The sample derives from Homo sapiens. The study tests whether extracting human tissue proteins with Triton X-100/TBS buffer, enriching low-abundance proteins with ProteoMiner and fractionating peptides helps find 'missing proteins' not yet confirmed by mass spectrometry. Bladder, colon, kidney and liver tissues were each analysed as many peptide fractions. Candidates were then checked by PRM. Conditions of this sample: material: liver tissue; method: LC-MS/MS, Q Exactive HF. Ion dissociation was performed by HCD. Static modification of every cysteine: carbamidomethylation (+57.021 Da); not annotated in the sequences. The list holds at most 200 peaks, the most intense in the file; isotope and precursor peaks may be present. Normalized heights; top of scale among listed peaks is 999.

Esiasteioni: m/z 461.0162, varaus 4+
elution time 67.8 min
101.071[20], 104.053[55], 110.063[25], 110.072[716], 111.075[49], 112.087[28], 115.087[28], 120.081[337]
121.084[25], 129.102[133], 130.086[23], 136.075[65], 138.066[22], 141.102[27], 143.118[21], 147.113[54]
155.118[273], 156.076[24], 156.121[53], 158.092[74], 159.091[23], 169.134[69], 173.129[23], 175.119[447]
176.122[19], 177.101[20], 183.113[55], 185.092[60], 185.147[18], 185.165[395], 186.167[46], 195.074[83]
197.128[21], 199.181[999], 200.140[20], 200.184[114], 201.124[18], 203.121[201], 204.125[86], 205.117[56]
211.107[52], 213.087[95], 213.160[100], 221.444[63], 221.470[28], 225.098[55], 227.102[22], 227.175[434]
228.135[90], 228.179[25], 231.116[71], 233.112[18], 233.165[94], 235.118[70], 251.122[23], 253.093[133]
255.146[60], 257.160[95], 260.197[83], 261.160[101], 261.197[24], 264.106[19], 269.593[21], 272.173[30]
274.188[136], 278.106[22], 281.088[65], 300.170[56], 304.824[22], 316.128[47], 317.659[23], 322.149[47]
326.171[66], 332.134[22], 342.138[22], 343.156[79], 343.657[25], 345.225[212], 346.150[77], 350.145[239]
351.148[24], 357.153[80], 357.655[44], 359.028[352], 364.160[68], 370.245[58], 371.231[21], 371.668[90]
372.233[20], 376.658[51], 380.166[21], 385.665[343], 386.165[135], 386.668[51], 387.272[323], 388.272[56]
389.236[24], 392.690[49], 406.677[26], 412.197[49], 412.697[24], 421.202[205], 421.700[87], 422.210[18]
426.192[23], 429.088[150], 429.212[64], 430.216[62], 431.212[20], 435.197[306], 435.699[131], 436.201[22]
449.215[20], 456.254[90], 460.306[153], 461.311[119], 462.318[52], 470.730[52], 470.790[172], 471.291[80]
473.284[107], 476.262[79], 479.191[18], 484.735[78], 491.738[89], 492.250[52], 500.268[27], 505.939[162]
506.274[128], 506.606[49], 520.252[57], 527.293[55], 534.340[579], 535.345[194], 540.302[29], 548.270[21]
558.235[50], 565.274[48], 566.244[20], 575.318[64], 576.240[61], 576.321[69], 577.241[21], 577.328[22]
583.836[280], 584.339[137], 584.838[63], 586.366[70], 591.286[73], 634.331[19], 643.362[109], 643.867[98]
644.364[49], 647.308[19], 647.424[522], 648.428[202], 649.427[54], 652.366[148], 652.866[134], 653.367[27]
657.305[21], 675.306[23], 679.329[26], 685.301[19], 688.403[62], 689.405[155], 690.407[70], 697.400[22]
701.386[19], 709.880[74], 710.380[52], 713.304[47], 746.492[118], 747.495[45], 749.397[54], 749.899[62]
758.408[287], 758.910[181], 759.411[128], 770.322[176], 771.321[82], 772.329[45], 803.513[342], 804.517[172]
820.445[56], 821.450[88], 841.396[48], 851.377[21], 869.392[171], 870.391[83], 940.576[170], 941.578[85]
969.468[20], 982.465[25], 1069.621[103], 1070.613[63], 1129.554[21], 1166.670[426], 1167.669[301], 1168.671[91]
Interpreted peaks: 175.119: y1 +R | 274.188: y2 +V | 387.272: y3 +L | 534.340: y4 +F | 647.424: y5 +L | 746.492: y6 +V | 803.513: y7 +G | 940.576: y8 +H | 470.790: y8++ | 1069.621: y9 +E | 1166.670: y10 +P | 583.836: y10++ | 652.366: y11++ +H | 709.880: y12++ +D | 758.408: y13++ +P | 505.939: y13+++ | 227.175: b2 +LI | 158.092: y1-NH3 | 257.160: y2-NH3 | 370.245: y3-NH3 | 643.362: y11-H2O++ | 749.397: y13-H2O++ | 749.899: y13-NH3++ | 199.181: a2 | 169.134: int VP-CO | 185.092: int PD-CO | 185.165: int IV-CO | 197.128: int VP | 213.087: int PD | 213.160: int IV | 225.098: int DH-CO | 227.102: int PE | 233.165: int LF-CO | 235.118: int HP | 253.093: int DH | 261.160: int LF | 346.150: int HPE-H2O | 350.145: int PDH | 364.160: int HPE | 449.215: int VPDH | 479.191: int DHPE | 520.252: int PEHGV | 576.240: int PDHPE | 713.304: int PDHPEH | 110.072: imm. H | 112.087: imm. R-NH3 | 120.081: imm. F | 111.075: imm. H 13C | 121.084: imm. F 13C | 176.122: y1 13C | 186.167: int IV-CO 13C | 200.184: a2 13C | 228.179: b2 13C | 351.148: int PDH 13C | 388.272: y3 13C | 471.291: y8++ 13C | 506.274: y13+++ 13C | 506.606: y13+++ 13C2 | 535.345: y4 13C | 577.241: int PDHPE 13C | 584.339: y10++ 13C | 584.838: y10++ 13C2 | 643.867: y11-H2O++ 13C | 644.364: y11-H2O++ 13C2 | 648.428: y5 13C | 649.427: y5 13C2 | 652.866: y11++ 13C | 653.367: y11++ 13C2 | 710.380: y12++ 13C | 747.495: y6 13C | 758.910: y13++ 13C | 759.411: y13++ 13C2 | 804.517: y7 13C | 941.578: y8 13C | 1167.669: y10 13C | 1168.671: y10 13C2
Top hit: LIVPDHPEHGVLFLVR
Reliability: confident
PTMs: none
Formula: C87H137N23O21
Monoisotopic mass: 1840.0359 Da
Precursor mass error: -0.1 ppm
Explained intensity: 60%
From protein: VPS35 endosomal protein-sorting factor-like (VPS35L, Q7Z3J2)
Residues: 784-799
Organism: Homo sapiens
Measured neutral mass: 1840.036 Da
Order taken from the database: none